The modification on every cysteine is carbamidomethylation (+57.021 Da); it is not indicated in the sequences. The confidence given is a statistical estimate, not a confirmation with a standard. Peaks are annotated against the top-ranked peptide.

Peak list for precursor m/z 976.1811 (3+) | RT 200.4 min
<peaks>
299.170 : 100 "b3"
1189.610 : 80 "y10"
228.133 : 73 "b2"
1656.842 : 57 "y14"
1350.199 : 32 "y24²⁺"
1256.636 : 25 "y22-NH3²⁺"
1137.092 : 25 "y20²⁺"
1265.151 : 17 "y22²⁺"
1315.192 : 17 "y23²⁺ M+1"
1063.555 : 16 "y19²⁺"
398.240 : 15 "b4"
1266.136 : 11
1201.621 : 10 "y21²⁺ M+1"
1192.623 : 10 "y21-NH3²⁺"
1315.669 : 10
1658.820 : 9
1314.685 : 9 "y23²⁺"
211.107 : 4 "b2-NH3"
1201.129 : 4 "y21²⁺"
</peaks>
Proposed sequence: VQAVQQFGGNIKPEQLPVELFEEQAK
ID confidence: highly likely
Mods: none
Elemental formula: C132H208N34O41
Mass error: -0.7 ppm
Matched intensity: 94%
Bonds covered: 8 of 25
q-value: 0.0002
Protein match: Trigger factor (tig, Q88KJ1)
Measured neutral mass: 2925.521 Da
Order not shown by the fragments: V1-Q2, G8-K12, P13-L16, P17-K26

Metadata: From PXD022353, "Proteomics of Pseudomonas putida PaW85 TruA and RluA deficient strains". Sample origin: Pseudomonas putida KT2440. The sample: strain: PaW85 (KT2440 isogenic); material: whole cells; genotype: wild type; medium: M9 glucose + casamino acids; time: mid-log phase. Protease for the digest: trypsin. Instrument for these spectra: LTQ Orbitrap XL.